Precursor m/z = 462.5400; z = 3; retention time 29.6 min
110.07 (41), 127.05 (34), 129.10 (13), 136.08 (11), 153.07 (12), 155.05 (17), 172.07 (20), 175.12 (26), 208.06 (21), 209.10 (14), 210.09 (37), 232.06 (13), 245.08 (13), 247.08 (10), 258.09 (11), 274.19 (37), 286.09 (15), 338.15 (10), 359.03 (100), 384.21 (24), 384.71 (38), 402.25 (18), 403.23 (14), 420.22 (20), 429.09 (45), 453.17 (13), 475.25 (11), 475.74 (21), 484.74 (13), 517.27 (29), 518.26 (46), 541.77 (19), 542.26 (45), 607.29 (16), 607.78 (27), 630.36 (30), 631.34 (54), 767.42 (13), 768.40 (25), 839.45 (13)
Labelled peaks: 175.12 (y1), 274.19 (y2), 403.23 (y3), 518.26 (y4), 631.34 (y5), 768.40 (y6), 384.71 (y6++), 839.45 (y7), 420.22 (y7++), 484.74 (y8++), 542.26 (y9++), 607.78 (y10++), 172.07 (b2), 475.74 (y8-H2O++), 155.05 (b2-NH3), 286.09 (b3-NH3), 209.10 (int. AH), 245.08 (int. DE), 247.08 (int. MD), 338.15 (int. EAH), 453.17 (int. DEAH), 110.07 (Imm-H)
ID: GNMDEAHIDQ[Deamidated]VR
ID confidence: confident, 99%
Chemical formula: C55H88N18O22S
Calculated monoisotopic mass: 1384.6041 Da
Matched intensity: 54%
Bonds covered: 10 of 11
Taxon: Homo sapiens
Order not fixed by the main ion series: G1-N2

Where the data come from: The sample comes from Homo sapiens. The digest was prepared with trypsin. Spectra were acquired by HCD fragmentation.